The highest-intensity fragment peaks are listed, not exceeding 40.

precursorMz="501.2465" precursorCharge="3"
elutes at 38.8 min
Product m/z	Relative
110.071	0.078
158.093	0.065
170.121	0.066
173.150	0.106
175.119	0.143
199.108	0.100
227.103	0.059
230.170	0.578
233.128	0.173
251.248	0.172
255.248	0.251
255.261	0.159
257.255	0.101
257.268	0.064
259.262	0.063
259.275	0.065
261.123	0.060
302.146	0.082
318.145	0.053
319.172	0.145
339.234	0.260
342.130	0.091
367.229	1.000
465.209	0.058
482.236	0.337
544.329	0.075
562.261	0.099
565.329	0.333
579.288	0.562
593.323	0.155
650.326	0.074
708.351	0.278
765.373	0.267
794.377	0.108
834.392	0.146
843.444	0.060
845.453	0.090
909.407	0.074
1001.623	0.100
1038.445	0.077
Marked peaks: 110.071 (immonium H) | 158.093 (y1-NH3+) | 175.119 (y1+) | 199.108 (internal PE-CO) | 227.103 (internal PE) | 230.170 (tag ion) | 233.128 (internal PY-CO) | 261.123 (internal PY) | 302.146 (y3-NH3+) | 318.145 (internal PYG) | 319.172 (y3+) | 339.234 (a1+) | 342.130 (internal PED) | 367.229 (b1+) | 465.209 (y4-NH3+) | 482.236 (y4+) | 562.261 (y5-NH3+) | 565.329 (a3+) | 579.288 (y5+) | 593.323 (b3+) | 650.326 (y6+) | 708.351 (b4+) | 765.373 (b5+) | 794.377 (y8+) | 834.392 (b6-H2O+) | 909.407 (y9+) | 1038.445 (y10+)
Rank 1: [+229.1629]-HPEDGSAPYGSR (secure)
Modified residues: a TMT 6/10/11-plex tag on the N-terminus | Elemental formula: C61[13C]4H97N18[15N]O22 | Mass error: +1.1 ppm | Backbone bonds with an ion: 10 of 11 | Order not shown by the fragments: G10-S11

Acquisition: The sample was taken from Cyprinodon variegatus. Digestion enzyme: trypsin. Data acquired on LTQ Orbitrap Elite.